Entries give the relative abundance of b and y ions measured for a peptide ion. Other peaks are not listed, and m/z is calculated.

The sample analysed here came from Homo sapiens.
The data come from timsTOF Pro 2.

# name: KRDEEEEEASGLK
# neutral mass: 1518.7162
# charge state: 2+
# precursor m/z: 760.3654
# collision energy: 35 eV
# Product m/z, I (%), annotation
400.230, 53, b3+
404.250, 26, y4+
475.287, 98, y5+
733.373, 21, y7+
787.358, 70, b6+
991.458, 100, y9+
1045.443, 21, b8+
1116.480, 72, b9+

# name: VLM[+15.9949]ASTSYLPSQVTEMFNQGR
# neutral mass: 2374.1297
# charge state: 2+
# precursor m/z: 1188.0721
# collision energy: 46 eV
# Product m/z, I (%), annotation
360.195, 53, b3+
360.199, 81, y3+
474.242, 67, y4+
518.264, 33, b5+
619.312, 80, b6+
621.310, 33, y5+
706.344, 34, b7+
752.351, 16, y6+
869.407, 100, b8+
881.393, 39, y7+
982.441, 17, y8+
982.491, 73, b9+
1081.510, 16, y9+
1393.653, 16, y12+

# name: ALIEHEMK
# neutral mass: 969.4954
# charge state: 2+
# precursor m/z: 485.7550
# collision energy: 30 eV
# Product m/z, I (%), annotation
278.153, 24, y2+
298.213, 10, b3+
407.196, 35, y3+
427.255, 4, b4+
544.255, 75, y4+
564.314, 8, b5+
673.297, 97, y5+
693.357, 17, b6+
786.381, 100, y6+
824.397, 8, b7+
899.466, 19, y7+

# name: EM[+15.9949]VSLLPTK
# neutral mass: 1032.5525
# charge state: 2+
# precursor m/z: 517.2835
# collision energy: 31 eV
# Product m/z, I (%), annotation
248.160, 16, y2+
277.085, 43, b2+
345.213, 100, y3+
458.297, 62, y4+
463.186, 78, b4+
571.381, 85, y5+
658.413, 26, y6+
757.482, 12, y7+

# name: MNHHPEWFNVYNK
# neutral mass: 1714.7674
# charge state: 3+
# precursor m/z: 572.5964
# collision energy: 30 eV
# Product m/z, I (%), annotation
246.091, 23, b2+
261.156, 20, y2+
373.656, 46, b6++
383.150, 33, b3+
424.219, 82, y3+
466.695, 58, b7++
520.208, 52, b4+
523.287, 9, y4+
540.229, 51, b8++
597.251, 100, b9++
598.790, 27, y9++
637.330, 59, y5+
646.785, 88, b10++
667.320, 30, y10++
735.849, 30, y11++
746.304, 99, b6+
784.399, 25, y6+
792.871, 32, y12++
932.383, 10, b7+
970.478, 30, y7+
1193.495, 8, b9+
1196.573, 20, y9+

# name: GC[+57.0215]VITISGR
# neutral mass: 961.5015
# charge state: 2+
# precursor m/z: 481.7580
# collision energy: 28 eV
# Product m/z, I (%), annotation
218.059, 28, b2+
317.128, 22, b3+
319.172, 40, y3+
430.212, 20, b4+
432.257, 20, y4+
533.304, 100, y5+
646.388, 85, y6+
745.457, 71, y7+

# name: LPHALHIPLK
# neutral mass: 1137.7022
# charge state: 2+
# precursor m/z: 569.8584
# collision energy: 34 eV
# Product m/z, I (%), annotation
211.144, 12, b2+
260.197, 27, y2+
348.203, 27, b3+
357.250, 100, y3+
419.240, 46, b4+
470.334, 25, y4+
532.324, 43, b5+
607.393, 22, y5+
669.383, 80, b6+
720.477, 12, y6+
782.467, 34, b7+
791.514, 74, y7+
879.520, 20, b8+
928.573, 13, y8+
992.604, 6, b9+

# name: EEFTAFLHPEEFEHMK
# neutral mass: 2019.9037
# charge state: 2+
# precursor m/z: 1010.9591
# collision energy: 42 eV
# Product m/z, I (%), annotation
406.161, 16, b3+
415.212, 39, y3+
507.209, 100, b4+
578.246, 45, b5+
691.323, 34, y5+
725.314, 61, b6+
820.366, 68, y6+
838.398, 39, b7+
975.457, 58, b8+
1046.461, 45, y8+
1183.520, 34, y9+

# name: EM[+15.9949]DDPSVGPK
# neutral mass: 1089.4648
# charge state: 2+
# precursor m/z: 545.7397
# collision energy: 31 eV
# Product m/z, I (%), annotation
244.166, 15, y2+
277.085, 23, b2+
301.187, 38, y3+
392.112, 12, b3+
400.255, 28, y4+
487.287, 21, y5+
507.139, 18, b4+
584.340, 100, y6+
604.192, 16, b5+
699.367, 28, y7+
790.292, 7, b7+
814.394, 55, y8+
961.430, 9, y9+